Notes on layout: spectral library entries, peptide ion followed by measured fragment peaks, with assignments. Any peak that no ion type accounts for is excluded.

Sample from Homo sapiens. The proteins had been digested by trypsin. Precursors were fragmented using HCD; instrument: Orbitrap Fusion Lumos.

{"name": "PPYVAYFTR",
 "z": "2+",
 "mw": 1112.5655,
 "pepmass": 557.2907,
 "peak_mz": [120.080, 136.076, 167.117, 175.118, 195.112, 358.174, 360.191, 431.224, 457.245, 508.763, 548.768, 586.294, 657.333, 691.342, 756.401, 919.468, 1016.519],
 "i": [181, 264, 52, 214, 81, 152, 127, 86, 133, 719, 68, 233, 704, 83, 720, 715, 999],
 "assignment": ["F immonium", "Y immonium", "a(2)", "y(1)", "b(2)", "b(3)", "int. PYV", "int. PYVA", "b(4)", "y(8)++", "precursor-NH3++", "y(4)", "y(5)", "b(6)", "y(6)", "y(7)", "y(8)"]}
Confidence: firm

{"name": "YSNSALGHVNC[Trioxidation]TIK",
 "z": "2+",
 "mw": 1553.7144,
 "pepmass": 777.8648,
 "peak_mz": [129.102, 130.085, 136.076, 147.113, 223.107, 251.103, 260.197, 361.243, 365.143, 452.176, 512.237, 626.279, 769.349, 830.379, 862.409, 919.421, 929.456, 1015.479, 1032.511, 1043.486, 1103.545, 1190.574],
 "i": [659, 352, 608, 999, 150, 153, 779, 332, 106, 119, 190, 163, 244, 227, 133, 534, 134, 147, 454, 281, 189, 260],
 "assignment": ["y(1)-H2O", "y(1)-NH3", "Y immonium", "y(1)", "a(2)", "b(2)", "y(2)", "y(3)", "b(3)", "b(4)", "y(4)", "y(5)", "precursor-NH3++", "b(8)", "y(7)", "y(8)", "b(9)", "y(9)-NH3", "y(9)", "b(10)", "y(10)", "y(11)"]}
Confidence: good